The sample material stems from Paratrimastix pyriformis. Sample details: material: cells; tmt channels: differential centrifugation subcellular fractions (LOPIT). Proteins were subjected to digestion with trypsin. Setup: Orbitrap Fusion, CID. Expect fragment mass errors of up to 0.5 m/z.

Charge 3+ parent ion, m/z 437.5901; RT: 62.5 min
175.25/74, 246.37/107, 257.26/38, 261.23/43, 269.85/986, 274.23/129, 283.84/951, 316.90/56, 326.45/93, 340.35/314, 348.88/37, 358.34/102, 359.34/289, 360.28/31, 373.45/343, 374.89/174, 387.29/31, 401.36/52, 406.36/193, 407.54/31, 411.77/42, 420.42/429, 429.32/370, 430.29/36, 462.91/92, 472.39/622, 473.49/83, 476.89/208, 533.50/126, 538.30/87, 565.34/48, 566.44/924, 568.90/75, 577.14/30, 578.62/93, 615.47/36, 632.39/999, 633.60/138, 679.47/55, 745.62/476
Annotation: 175.25: y1+ +R | 246.37: y2+ +A | 359.34: y3+ +L | 472.39: y4+ +I | 632.39: y5+ +C[Carbamidomethyl] | 316.90: y5++ | 745.62: y6+ +L | 373.45: y6++ | 358.34: b1+ +[TMT6plex]-Q | 429.32: b2+ +A | 566.44: b3+ +H | 283.84: b3++ | 679.47: b4+ +L | 340.35: b4++ | 420.42: b5++ +C[Carbamidomethyl] | 476.89: b6++ +I | 533.50: b7++ +L | 568.90: b8++ +A | 615.47: y5-NH3+ | 401.36: a2+ | 360.28: y3+ isotope | 430.29: b2+ isotope | 473.49: y4+ isotope
Top candidate: [TMT6plex]-QAHLC[Carbamidomethyl]ILAR
Conf.: 0.99
Mods: a TMT 6/10/11-plex tag on the N-terminus and carbamidomethylation on C5 | Molecular formula: C54[13C]4H100N17[15N]O14S | Monoisotopic mass: 1309.7492 Da | Intensity explained: 75% | Cleavages seen: 8 of 8 | Protein: 40S ribosomal protein S12 (PAPYR_5805, A0ABQ8UL29) | Protein's organism: Paratrimastix pyriformis | Measured neutral mass: 1309.748 Da | Residues the ladder does not order: none